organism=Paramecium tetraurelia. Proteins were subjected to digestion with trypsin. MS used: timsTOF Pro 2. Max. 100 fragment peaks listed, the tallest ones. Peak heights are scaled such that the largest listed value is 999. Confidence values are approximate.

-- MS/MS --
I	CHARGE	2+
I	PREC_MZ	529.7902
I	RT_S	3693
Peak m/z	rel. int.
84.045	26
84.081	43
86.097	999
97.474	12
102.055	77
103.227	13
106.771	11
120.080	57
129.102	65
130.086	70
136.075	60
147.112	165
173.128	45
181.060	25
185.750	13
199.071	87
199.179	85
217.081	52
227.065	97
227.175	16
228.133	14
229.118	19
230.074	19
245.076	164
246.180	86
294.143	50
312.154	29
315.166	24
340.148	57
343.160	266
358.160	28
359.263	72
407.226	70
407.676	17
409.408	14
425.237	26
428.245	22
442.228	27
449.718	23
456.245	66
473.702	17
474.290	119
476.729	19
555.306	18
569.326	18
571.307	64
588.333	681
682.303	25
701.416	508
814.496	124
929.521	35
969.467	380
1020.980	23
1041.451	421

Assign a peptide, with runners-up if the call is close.
EDLINDLVK (prob. 99%)

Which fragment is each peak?
imm. E-H2O (84.045), imm. K-NH3 (84.081), imm. L/I (86.097), a1 (102.055), y1-H2O (129.102), y1-NH3 (130.086), y1 (147.112), int LI-CO (199.179), a2 (217.081), b2-H2O (227.065), int LI (227.175), int IN (228.133), int DL (229.118), int ND (230.074), b2 (245.076), y2 (246.180), b3-H2O (340.148), int IND (343.160), b3 (358.160), y3 (359.263), int NDLV (442.228), int DLIN (456.245), y4 (474.290), y5-NH3 (571.307), y5 (588.333), b6-H2O (682.303), y6 (701.416), y7 (814.496), y8 (929.521)

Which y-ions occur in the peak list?
y1, y2, y3, y4, y5, y6, y7 and y8.

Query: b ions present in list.
b2 and b3.

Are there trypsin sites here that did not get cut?
None.